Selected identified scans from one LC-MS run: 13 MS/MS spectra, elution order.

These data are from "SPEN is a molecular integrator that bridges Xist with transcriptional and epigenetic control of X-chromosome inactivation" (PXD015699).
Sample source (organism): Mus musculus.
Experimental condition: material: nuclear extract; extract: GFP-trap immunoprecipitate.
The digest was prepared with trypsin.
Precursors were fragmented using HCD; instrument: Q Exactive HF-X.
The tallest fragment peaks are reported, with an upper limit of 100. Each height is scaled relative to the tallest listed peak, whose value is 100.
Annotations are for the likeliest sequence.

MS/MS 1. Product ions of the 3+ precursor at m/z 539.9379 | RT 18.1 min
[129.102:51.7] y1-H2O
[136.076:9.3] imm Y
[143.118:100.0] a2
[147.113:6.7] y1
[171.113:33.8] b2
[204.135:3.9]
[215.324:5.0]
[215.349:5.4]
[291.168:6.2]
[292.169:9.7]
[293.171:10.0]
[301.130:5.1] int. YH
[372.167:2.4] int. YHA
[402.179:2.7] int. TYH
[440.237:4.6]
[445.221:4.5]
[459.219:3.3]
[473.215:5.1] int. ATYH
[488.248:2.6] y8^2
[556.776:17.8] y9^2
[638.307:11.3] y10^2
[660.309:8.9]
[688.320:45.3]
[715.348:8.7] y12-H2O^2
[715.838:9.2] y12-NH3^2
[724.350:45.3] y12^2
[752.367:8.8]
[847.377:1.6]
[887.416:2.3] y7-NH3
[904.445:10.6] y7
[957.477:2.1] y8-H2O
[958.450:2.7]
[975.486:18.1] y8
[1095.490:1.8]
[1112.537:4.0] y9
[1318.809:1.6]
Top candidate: AVATYHANTEREQK
Estimated confidence: very likely
Mods: none; Protein match: SWI/SNF-related matrix-associated actin-dependent regulator of chromatin subfamily A member 4 (Smarca4, Q3TKT4)

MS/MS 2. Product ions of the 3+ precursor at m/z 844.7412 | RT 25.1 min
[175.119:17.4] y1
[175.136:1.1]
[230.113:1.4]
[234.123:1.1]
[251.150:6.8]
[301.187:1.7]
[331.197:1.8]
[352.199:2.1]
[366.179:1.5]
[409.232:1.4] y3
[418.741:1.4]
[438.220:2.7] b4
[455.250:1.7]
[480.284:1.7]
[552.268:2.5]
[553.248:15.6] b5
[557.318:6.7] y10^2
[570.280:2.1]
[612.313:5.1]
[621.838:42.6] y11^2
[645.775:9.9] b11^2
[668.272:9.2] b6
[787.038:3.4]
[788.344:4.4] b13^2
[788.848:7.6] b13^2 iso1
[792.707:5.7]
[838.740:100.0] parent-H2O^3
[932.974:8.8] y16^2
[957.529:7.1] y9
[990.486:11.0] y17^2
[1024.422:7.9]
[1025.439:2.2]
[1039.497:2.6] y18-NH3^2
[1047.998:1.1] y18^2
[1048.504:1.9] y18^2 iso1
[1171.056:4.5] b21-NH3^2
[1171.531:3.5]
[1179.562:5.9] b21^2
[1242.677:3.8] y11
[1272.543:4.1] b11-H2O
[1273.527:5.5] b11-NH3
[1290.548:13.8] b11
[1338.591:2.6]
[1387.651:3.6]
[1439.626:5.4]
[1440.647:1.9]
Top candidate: HSGRDDTSRYDERPGPSPLPHR
Estimated confidence: very likely
Mods: none; Protein match: U1 small nuclear ribonucleoprotein 70 kDa (Snrnp70, Q62376)

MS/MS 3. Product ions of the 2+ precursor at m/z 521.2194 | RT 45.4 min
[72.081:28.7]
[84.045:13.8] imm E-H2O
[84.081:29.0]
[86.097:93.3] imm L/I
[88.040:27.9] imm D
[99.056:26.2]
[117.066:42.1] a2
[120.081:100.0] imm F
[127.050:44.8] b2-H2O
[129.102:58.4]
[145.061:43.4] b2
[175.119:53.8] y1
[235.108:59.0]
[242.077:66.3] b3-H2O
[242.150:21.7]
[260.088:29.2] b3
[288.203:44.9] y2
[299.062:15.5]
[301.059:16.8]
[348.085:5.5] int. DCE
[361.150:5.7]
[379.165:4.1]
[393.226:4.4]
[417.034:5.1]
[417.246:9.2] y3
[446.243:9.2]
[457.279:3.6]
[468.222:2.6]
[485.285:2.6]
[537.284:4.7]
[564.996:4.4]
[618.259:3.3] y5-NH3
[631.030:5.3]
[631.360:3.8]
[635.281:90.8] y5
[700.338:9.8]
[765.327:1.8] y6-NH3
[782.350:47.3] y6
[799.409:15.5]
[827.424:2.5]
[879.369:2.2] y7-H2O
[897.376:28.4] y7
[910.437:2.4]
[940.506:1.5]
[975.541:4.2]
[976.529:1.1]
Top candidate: GSDFDCELR
Estimated confidence: near certain
Mods: none; Protein match: Heterogeneous nuclear ribonucleoprotein K (Hnrnpk, P61979)

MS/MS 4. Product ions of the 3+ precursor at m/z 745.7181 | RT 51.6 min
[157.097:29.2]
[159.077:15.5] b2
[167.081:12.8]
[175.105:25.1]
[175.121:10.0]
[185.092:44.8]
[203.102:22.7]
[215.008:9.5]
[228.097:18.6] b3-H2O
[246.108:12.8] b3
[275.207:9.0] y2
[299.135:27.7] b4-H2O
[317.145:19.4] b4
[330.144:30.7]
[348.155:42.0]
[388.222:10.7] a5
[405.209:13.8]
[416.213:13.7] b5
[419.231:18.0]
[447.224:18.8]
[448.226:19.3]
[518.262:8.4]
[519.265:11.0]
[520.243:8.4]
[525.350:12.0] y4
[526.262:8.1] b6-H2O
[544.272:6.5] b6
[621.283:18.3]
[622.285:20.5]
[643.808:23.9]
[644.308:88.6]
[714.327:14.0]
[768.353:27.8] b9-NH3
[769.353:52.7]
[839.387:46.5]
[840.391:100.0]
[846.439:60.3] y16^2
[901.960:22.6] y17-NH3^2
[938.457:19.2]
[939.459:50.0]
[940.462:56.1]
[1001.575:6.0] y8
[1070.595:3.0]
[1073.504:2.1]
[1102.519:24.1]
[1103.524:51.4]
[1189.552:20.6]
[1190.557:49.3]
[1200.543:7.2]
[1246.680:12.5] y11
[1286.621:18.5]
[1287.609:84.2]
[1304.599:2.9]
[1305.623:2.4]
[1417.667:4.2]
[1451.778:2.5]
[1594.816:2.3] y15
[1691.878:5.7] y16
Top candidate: TGSAVQPGSGFSGTTDFIHLKK
Estimated confidence: very likely
Mods: none; Protein match: Probable JmjC domain-containing histone demethylation protein 2C (Jmjd1c, Q69ZK6)

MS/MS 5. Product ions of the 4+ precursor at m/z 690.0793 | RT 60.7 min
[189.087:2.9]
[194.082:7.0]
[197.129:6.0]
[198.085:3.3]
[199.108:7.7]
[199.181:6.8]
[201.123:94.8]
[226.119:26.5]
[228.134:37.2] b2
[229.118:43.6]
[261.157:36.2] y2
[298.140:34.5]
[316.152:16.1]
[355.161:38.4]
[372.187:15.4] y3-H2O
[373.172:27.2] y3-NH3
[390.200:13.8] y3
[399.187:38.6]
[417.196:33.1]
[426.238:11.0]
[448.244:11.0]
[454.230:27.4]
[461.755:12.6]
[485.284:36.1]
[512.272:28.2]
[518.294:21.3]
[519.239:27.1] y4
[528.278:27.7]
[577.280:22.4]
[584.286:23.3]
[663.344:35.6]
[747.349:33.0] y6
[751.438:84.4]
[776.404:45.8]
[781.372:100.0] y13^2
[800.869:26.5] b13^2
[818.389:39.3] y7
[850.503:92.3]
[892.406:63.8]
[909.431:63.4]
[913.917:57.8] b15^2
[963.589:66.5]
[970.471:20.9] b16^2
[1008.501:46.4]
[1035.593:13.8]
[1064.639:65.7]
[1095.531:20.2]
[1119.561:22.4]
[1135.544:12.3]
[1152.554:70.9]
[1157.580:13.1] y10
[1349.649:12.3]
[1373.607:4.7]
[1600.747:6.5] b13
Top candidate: VQEFEHVNGRWSMPELAEVEENK
Estimated confidence: very likely
Mods: none; Protein match: Chromodomain-helicase-DNA-binding protein 4 (Chd4, Q6PDQ2)
Another precursor seems to contribute: DLGSVQGFEDVSK (2+), giving 229.12 b2; 448.24 y4; 577.28 y5; 909.43 y8; 1008.50 y9; 1095.53 y10; 1152.55 y11

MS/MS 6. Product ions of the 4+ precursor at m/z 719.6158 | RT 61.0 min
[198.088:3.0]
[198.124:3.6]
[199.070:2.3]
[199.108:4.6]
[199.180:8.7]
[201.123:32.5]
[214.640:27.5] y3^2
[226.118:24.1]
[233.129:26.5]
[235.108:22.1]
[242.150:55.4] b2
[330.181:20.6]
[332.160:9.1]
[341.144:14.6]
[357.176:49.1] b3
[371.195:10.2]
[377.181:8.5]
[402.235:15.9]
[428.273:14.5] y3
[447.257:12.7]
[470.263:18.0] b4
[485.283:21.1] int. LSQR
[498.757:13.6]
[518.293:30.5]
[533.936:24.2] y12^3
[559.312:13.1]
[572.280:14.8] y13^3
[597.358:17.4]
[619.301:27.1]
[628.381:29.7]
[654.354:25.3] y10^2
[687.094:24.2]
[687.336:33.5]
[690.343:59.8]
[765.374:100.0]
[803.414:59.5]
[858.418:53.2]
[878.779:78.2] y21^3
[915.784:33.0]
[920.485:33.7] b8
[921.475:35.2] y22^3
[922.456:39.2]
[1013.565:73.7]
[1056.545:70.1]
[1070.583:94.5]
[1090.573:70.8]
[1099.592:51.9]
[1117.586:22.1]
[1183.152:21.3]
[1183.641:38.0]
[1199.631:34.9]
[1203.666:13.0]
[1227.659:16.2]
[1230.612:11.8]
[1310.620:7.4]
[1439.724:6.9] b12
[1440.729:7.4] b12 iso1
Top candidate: LQDLLHEALQDYELSQRHEEPRR
Estimated confidence: very likely
Mods: none; Protein match: Steroid hormone receptor ERR2 (Esrrb, Q61539)

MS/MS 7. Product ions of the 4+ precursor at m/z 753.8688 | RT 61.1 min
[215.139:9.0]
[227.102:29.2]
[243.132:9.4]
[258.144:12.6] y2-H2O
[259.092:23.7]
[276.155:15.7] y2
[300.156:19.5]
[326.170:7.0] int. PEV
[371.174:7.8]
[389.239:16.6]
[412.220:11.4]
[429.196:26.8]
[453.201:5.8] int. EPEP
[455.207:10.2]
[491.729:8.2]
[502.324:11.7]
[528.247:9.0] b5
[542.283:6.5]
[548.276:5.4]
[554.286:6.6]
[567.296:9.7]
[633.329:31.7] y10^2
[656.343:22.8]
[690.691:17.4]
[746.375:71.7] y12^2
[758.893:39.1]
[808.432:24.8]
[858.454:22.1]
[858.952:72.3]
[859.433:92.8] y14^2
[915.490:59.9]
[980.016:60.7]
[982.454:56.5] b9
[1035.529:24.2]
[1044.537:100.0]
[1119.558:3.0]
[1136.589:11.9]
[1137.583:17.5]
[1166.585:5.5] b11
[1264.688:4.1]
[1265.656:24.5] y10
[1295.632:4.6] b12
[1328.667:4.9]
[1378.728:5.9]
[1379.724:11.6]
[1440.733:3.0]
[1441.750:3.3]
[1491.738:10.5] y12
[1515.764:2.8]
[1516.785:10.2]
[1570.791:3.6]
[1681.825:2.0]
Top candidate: VPVCEPEVELAEPEPEPELEHVREEK
Estimated confidence: very likely
Mods: none; Protein match: G2/mitotic-specific cyclin-B1 (Ccnb1, P24860)

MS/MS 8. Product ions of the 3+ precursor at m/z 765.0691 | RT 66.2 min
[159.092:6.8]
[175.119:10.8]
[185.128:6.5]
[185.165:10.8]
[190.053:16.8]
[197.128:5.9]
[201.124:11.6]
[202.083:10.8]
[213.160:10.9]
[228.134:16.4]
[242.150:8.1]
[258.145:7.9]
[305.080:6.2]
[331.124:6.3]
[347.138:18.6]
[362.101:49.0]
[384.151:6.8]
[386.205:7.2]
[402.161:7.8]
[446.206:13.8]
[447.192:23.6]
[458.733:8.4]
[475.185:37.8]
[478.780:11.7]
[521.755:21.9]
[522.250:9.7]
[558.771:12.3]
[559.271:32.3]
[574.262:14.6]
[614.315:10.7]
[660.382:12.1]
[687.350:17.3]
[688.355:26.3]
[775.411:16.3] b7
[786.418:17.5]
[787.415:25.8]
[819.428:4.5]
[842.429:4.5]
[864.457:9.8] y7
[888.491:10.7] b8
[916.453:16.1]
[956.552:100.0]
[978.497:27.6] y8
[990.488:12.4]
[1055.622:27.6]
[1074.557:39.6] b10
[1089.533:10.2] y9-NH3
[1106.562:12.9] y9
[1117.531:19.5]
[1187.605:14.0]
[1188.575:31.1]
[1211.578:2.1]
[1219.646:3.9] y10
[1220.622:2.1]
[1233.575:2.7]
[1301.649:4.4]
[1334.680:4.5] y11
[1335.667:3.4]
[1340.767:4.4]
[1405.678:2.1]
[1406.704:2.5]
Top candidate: GRVFEVSLADLQNDEVAFRK
Estimated confidence: very likely
Mods: none

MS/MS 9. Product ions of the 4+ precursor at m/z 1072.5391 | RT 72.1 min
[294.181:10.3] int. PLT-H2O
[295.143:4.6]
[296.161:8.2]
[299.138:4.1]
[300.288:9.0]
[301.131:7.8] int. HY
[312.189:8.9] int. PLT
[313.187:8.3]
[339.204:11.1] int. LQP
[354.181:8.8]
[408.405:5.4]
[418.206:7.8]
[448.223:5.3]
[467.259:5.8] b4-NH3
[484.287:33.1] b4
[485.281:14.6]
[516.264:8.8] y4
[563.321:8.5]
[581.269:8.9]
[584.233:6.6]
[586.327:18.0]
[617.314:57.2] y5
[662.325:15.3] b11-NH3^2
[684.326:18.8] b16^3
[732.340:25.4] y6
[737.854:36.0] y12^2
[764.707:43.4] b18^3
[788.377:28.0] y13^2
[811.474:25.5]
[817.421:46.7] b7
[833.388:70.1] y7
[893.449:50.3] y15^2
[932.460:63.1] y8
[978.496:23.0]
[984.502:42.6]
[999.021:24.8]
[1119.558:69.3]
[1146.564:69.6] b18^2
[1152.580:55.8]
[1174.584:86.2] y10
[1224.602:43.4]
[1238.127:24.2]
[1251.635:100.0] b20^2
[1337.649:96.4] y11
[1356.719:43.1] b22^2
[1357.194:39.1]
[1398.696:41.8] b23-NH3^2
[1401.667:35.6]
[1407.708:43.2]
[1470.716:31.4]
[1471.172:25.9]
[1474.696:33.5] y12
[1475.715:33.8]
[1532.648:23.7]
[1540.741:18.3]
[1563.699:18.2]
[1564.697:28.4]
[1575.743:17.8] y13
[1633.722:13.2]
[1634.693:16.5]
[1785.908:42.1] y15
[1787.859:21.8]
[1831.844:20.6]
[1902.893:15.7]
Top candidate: LRVDFADTEHRYQQQYLQPLPLTHYELVTDTFGHR
Estimated confidence: very likely
Mods: none; Protein match: RNA-binding protein 15 (Rbm15, Q0VBL3)

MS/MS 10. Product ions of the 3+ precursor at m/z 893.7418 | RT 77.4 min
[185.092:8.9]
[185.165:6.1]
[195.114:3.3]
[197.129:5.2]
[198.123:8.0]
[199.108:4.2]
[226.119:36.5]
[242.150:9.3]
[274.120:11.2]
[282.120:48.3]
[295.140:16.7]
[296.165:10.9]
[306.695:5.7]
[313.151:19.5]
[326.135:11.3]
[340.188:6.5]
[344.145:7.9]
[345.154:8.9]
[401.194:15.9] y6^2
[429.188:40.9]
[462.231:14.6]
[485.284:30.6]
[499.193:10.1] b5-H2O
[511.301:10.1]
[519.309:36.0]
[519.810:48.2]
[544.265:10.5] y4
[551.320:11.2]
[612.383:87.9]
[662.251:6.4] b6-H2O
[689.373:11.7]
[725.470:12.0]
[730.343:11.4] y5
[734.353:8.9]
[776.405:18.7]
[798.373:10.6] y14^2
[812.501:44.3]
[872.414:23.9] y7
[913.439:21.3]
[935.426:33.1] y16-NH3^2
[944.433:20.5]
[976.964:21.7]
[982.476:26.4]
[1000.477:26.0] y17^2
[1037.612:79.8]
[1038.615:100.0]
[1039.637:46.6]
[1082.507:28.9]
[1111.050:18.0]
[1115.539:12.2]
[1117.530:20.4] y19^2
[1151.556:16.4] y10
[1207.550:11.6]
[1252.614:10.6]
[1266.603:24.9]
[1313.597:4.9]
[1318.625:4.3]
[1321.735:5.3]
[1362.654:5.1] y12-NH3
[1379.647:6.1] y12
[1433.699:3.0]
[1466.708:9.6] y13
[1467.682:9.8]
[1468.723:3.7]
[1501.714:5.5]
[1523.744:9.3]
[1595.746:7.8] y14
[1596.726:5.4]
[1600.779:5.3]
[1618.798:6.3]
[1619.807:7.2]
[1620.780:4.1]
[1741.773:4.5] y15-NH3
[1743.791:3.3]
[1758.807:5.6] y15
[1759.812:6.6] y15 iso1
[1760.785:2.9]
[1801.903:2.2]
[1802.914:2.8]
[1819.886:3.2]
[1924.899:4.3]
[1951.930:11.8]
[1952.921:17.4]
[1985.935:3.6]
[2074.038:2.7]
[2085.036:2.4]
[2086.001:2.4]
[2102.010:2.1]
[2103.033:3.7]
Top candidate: GDSWAYIQYESLDAAHAAWTHMR
Estimated confidence: near certain
Mods: none; Protein match: RNA-binding protein 15 (Rbm15, Q0VBL3)
Another precursor seems to contribute: SGHFPWTVPSQEYSHPLPPTPSVPQSLPGLAVR (4+), giving 282.12 b3; 429.19 b4; 612.38 y6; 725.47 y7; 812.50 y8; 1037.61 y10

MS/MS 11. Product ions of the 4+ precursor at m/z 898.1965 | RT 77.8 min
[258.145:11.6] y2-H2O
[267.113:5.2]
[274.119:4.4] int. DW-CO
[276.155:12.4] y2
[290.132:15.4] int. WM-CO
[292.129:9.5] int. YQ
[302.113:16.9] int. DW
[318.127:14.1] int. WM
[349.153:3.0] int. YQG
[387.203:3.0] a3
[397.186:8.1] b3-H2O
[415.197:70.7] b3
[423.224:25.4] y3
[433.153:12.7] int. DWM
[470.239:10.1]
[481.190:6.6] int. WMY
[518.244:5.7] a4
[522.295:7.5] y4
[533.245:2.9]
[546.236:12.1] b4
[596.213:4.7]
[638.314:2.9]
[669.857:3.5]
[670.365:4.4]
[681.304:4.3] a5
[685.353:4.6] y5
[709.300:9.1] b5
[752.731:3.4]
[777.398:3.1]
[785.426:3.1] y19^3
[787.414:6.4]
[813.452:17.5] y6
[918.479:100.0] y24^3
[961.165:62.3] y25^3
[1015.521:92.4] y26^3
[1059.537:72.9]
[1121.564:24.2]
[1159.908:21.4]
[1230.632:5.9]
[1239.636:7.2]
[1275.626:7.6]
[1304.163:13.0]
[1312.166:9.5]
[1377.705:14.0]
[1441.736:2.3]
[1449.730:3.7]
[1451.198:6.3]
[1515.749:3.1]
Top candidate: LDWMYQGPGGMVNRDEYLLGRPIDKYVFEK
Estimated confidence: very likely
Mods: none; Protein match: Pre-mRNA-splicing factor CWC25 homolog (Cwc25, Q9DBF7)

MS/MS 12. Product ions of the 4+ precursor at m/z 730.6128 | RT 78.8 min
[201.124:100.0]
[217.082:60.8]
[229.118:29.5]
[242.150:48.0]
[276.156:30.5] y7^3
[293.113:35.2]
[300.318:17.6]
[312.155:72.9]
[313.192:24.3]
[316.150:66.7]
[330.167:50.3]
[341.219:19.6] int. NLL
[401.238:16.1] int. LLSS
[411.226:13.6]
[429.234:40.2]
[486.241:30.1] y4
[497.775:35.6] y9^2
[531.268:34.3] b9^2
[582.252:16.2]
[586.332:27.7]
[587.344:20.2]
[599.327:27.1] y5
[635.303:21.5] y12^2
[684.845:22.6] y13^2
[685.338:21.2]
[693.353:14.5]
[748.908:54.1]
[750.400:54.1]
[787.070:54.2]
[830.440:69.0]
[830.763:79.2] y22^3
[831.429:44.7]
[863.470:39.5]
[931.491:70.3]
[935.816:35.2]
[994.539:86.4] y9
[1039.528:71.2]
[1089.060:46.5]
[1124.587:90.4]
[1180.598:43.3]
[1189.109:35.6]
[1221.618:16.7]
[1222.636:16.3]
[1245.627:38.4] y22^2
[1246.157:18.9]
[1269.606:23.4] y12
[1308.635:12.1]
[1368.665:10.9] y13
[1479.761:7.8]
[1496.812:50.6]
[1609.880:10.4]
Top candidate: TEAQKQIFDVVYEVDGCPANLLSSHR
Estimated confidence: very likely
Mods: none; Protein match: Protein ECT2 (Ect2, Q07139)

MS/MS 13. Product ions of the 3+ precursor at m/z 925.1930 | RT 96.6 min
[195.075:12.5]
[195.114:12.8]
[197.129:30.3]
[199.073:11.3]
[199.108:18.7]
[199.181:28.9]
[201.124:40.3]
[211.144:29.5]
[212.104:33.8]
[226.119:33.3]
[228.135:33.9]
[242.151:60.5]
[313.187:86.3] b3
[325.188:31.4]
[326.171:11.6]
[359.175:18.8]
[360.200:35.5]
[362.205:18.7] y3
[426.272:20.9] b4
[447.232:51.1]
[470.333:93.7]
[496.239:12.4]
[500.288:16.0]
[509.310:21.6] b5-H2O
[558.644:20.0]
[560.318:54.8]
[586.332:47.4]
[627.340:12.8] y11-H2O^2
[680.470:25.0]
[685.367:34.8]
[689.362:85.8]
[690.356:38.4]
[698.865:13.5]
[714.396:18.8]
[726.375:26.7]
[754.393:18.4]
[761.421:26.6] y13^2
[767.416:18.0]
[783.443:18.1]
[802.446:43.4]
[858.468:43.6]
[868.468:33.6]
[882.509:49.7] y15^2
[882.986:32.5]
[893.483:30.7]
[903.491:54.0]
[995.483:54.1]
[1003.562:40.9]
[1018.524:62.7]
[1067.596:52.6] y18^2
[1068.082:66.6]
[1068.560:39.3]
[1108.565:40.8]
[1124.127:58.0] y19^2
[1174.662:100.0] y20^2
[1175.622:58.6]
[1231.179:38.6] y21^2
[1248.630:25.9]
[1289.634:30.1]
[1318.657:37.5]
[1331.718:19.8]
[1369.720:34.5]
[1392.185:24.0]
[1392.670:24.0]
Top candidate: LAQLTLEQILEHLDNLRLNLANTK
Estimated confidence: very likely
Mods: none; Protein match: Integrator complex subunit 3 (Ints3, Q7TPD0)